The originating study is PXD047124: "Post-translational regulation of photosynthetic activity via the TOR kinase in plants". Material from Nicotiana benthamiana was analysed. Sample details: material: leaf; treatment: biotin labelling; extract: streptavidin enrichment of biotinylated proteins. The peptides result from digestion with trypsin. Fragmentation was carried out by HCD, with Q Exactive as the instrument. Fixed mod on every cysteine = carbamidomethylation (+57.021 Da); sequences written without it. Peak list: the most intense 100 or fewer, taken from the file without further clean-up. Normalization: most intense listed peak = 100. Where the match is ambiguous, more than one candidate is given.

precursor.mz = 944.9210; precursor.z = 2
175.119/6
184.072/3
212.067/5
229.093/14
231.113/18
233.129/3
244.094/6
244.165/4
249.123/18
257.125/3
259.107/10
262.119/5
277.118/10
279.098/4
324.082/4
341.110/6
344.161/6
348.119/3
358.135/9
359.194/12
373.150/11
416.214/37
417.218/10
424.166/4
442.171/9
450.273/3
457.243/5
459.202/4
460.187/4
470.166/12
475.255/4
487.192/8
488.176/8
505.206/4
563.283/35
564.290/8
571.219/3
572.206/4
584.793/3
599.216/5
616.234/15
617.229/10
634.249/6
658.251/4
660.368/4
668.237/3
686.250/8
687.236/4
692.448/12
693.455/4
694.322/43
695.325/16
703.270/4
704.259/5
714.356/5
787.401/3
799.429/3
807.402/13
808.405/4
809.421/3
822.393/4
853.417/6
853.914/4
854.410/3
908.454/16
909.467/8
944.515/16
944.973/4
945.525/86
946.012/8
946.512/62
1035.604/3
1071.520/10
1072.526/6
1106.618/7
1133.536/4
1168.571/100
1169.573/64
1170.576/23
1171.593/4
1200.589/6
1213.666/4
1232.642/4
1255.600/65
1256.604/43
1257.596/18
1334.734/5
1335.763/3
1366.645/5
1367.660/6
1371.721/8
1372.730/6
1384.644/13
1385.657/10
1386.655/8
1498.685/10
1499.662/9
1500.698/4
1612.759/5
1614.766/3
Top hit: EFNNESPYTIMFGPDK
Confidence in the match: secure
Modified residues: none | Chemical formula: C85H121N19O28S | Cleavages seen: 12 of 15 | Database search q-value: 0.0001
Identified fragments:
m/z 1168.571: y10
m/z 1255.600: y11
m/z 1169.573: y10 iso1
m/z 694.322: y6
m/z 1256.604: y11 iso1
m/z 416.214: y4
m/z 563.283: y5
m/z 1170.576: y10 iso2
m/z 249.123: a2
m/z 908.454: y8
m/z 695.325: y6 iso1
m/z 616.234: b5-H2O
m/z 229.093: internal NN
m/z 1384.644: y12
m/z 807.402: y7
m/z 359.194: y3
m/z 373.150: b3-H2O
m/z 259.107: b2-H2O
m/z 1385.657: y12 iso1
m/z 617.229: b5-NH3
m/z 1071.520: y9
m/z 1498.685: y13
m/z 417.218: y4 iso1
m/z 277.118: b2
m/z 358.135: internal NNE
m/z 487.192: b4-H2O
m/z 488.176: b4-NH3
m/z 564.290: y5 iso1
m/z 1386.655: y12 iso2
m/z 634.249: b5
m/z 244.094: internal NE
m/z 1072.526: y9 iso1
m/z 1367.660: y12-H2O iso1
m/z 262.119: internal FN
m/z 1366.645: y12-H2O
m/z 704.259: b6-NH3
m/z 475.255: internal PYTI
m/z 505.206: b4
m/z 703.270: b6-H2O
m/z 808.405: y7 iso1
m/z 584.793: y10²⁺